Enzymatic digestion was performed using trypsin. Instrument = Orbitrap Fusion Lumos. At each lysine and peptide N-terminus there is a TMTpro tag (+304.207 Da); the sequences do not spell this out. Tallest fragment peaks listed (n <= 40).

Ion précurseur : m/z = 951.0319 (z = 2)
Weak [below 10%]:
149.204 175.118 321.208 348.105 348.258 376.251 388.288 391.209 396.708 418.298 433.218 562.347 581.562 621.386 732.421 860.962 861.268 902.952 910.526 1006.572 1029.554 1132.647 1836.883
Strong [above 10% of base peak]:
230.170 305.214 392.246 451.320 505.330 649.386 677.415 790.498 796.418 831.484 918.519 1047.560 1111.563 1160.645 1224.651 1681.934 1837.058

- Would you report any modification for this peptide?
  Yes. Reportable: oxidation on M5.

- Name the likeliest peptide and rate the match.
  SLGSM(ox)VSEIPEK
Est. probability: 0.99

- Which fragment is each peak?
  {"whole tag": 305.214, "b1": 392.246, "y1": 451.320, "b2": 505.330, "b3": 562.347, "a4": 621.386, "b4": 649.386, "y3": 677.415, "b5-CH4SO": 732.421, "y4": 790.498, "b5": 796.418, "b6-CH4SO": 831.484, "b7-CH4SO": 918.519, "y6": 1006.572, "b8-CH4SO": 1047.560, "b8": 1111.563, "b9-CH4SO": 1160.645, "b9": 1224.651}

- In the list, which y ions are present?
  y1, y3, y4 and y6.